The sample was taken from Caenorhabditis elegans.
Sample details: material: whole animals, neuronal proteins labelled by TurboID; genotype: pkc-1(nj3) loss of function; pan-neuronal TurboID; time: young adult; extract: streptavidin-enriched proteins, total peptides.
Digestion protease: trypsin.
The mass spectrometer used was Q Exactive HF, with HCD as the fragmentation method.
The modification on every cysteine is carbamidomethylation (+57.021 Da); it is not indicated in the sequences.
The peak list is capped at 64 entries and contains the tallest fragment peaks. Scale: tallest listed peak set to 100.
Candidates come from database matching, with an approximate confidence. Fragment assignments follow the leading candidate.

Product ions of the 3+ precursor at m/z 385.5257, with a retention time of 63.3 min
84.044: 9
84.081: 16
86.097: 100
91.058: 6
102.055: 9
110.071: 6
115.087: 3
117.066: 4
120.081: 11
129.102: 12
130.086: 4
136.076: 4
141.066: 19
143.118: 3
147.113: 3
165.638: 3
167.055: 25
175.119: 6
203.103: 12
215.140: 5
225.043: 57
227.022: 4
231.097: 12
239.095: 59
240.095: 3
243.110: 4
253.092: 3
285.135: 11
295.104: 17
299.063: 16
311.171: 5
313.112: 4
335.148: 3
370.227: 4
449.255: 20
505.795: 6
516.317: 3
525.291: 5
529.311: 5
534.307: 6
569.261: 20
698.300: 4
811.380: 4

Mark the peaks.
* 175.119 = y1 +R
* 335.148 = y2 +C
* 569.261 = y4 +PH
* 285.135 = y4^2
* 698.300 = y5 +E
* 811.380 = y6 +L
* 215.140 = b2 +IT
* 84.044 = Imm-E-H2O
* 86.097 = Imm-L/I
* 102.055 = Imm-E
* 110.071 = Imm-H

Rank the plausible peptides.
ITELEPHCR (99%)

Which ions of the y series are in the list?
y1, y2, y4, y5 and y6.

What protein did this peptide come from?
L-2-hydroxyglutarate dehydrogenase, mitochondrial (Y45G12B.3, Q9N4Z0), residues 149 to 157 (other genes whose proteins hold it: 1).

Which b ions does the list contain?
b2.